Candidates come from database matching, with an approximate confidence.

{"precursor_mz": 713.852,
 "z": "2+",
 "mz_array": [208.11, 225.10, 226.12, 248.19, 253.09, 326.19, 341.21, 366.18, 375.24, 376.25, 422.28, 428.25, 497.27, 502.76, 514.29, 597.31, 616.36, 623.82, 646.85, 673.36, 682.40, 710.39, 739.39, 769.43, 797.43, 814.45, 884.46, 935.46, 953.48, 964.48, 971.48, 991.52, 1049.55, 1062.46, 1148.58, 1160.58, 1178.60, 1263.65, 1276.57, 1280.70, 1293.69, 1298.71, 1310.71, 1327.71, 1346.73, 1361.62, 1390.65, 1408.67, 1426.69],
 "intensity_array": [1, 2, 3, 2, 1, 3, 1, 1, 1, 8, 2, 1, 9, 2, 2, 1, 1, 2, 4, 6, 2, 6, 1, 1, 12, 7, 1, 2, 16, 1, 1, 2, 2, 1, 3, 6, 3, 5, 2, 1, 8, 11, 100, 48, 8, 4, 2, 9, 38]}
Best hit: R(+6)YPSSISSS(ph)PQK(+4) [probable, 90%]
Mods: a heavy SILAC label on R1, phosphorylation on S9 and a SILAC label on K12 | Formula: C51[13C]6H90[2H]4N17O23P | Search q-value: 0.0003 | From protein: Ubiquitin-associated protein 2-like (UBAP2L, Q14157) | Residues: 601-612 | Protein's organism: Homo sapiens | Observed mass: 1425.689 Da | Residues the ladder does not order: R1-Y2, P3-S5, P10-Q11
Ions assigned:
1426.69	p
953.48	b9-H3PO4
797.43	b7
376.25	y3
710.39	b6
1178.60	b11-H3PO4
326.19	b2
1276.57	b11
682.40	a6
769.43	a7
884.46	b8
597.31	b5

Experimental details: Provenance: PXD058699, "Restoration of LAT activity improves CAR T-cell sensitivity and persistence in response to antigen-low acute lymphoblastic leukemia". The sample was prepared from Homo sapiens. The proteins were cleaved with trypsin. Spectra from Q Exactive HF-X. Peaks come from MaxQuant's processed lists, in which most multiply charged fragments are given as 1+.